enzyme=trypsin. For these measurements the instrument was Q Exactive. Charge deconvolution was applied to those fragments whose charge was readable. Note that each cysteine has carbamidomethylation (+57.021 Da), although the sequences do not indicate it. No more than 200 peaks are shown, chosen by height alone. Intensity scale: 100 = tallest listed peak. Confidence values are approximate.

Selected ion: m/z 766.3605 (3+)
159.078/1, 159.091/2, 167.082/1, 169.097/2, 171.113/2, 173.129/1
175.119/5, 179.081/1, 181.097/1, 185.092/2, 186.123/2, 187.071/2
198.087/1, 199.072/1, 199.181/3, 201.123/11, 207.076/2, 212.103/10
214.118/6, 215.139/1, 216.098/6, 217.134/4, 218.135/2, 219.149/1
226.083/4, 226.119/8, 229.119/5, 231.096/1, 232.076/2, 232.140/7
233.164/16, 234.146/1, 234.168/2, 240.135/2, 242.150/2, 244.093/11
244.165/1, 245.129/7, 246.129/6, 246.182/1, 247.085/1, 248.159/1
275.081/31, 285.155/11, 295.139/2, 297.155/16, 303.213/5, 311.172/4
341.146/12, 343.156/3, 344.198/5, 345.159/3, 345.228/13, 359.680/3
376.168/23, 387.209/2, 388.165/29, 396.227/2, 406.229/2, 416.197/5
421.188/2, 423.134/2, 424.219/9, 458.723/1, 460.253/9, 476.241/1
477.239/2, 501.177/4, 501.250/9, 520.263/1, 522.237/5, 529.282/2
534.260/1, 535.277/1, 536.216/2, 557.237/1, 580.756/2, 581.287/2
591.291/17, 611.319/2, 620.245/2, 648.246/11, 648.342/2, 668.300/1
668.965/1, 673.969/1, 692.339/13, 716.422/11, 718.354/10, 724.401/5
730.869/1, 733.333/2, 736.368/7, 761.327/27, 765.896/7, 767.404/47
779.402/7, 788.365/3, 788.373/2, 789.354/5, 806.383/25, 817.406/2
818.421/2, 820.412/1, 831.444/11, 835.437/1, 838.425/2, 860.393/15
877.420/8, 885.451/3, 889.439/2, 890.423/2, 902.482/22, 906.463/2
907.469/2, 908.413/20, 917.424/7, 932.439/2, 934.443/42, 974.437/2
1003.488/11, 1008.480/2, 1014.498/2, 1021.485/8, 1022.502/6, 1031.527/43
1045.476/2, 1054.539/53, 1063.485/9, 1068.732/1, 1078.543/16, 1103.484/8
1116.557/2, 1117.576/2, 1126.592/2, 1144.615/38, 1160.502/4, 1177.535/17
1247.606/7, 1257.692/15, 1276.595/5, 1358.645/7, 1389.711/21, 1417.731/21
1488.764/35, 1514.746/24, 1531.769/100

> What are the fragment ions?
175.119	y1 +R
232.140	y2 +G
345.228	y3 +I
460.253	y4 +D
591.291	y5 +M
692.339	y6 +T
806.383	y7 +N
877.420	y8 +A
934.443	y9 +G
1063.485	y10 +E
1177.535	y11 +N
1276.595	y12 +V
761.327	b6
1021.485	b8 +FI
788.373	y7-H2O
789.354	y7-NH3
860.393	y8-NH3
917.424	y9-NH3
458.723	y9-H2O++
1045.476	y10-H2O
1160.502	y11-NH3
580.756	y11-NH3++
233.164	a2
733.333	a6
341.146	internal PQD
421.188	internal CFI
423.134	internal DCF
501.177	internal PQDC
520.263	internal CFIV
536.216	internal DCFI
648.246	internal PQDCF
234.168	a2 isotope

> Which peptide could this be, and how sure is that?
FLPQDCFIVNEGANTMDIGR - 99%